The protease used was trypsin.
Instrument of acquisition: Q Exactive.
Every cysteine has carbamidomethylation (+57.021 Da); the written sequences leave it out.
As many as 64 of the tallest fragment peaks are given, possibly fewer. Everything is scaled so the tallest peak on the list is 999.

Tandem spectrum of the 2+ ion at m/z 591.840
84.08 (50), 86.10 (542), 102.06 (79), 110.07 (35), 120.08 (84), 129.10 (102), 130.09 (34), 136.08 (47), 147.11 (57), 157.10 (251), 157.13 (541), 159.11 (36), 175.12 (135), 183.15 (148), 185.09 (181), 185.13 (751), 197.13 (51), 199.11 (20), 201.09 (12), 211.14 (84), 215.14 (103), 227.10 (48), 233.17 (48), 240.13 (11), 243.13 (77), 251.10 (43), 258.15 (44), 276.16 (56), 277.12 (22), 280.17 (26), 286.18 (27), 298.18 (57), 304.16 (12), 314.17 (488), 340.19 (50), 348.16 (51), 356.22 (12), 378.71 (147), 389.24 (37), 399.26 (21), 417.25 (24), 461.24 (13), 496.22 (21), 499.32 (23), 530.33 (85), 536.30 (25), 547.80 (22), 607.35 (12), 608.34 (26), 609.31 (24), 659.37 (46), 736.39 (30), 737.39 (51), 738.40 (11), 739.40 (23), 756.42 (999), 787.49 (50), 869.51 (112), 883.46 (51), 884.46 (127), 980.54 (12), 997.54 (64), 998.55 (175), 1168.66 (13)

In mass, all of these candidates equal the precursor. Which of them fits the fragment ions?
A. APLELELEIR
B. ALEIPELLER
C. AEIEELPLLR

Choice B (ALEIPELLER).

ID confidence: 0.99
Fragment ions: y1 at 175.12; y2 at 304.16; y3 at 417.25; y4 at 530.33; y5 at 659.37; y6 at 756.42; y6²⁺ at 378.71; y7 at 869.51; y8 at 998.55; b2 at 185.13; b3 at 314.17; y6-NH3 at 739.40; y8-H2O at 980.54; y9-NH3²⁺ at 547.80; a2 at 157.13; a3 at 286.18; int(IP-CO) at 183.15; int(PE-CO) at 199.11; int(IP) at 211.14; int(LE-CO) at 215.14; int(PE) at 227.10; int(LE) at 243.13; int(EIP) at 340.19; int(LEI) at 356.22; Imm-L/I at 86.10; Imm-E at 102.06
Likely interfering peptide: SPLFEAFIEK, charge 2, m/z 590.82; its peaks: y1 at 147.11; b2 at 185.09; y2 at 276.16; b3 at 298.18; y3 at 389.24; y4 at 536.30; y5 at 607.35; y6 at 736.39; y7 at 883.46